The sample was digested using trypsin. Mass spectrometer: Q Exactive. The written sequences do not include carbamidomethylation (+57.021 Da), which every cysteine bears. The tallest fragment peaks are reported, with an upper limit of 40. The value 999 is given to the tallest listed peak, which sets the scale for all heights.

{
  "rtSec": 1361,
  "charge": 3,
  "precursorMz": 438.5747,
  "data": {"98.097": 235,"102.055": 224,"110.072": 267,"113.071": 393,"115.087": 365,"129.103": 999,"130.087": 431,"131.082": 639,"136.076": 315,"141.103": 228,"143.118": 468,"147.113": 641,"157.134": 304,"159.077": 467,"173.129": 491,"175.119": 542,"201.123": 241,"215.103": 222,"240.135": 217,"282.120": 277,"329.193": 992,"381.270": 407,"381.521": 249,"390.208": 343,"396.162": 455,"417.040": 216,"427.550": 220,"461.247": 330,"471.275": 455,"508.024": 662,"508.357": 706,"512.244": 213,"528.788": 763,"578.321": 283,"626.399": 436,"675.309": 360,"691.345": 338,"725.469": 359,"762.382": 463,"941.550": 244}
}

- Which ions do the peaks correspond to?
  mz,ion
102.055,immonium E
110.072,immonium H
129.103,y1-H2O
130.087,y1-NH3
131.082,a2
147.113,y1
159.077,b2
240.135,b3-H2O
471.275,y8(2+)
528.788,y9(2+)
578.321,y10(2+)
626.399,y5
725.469,y6
941.550,y8

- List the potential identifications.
  GTVDSEVTHLKK - 99%

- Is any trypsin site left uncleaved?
  The enzyme failed to cut after K11, giving a count of 1.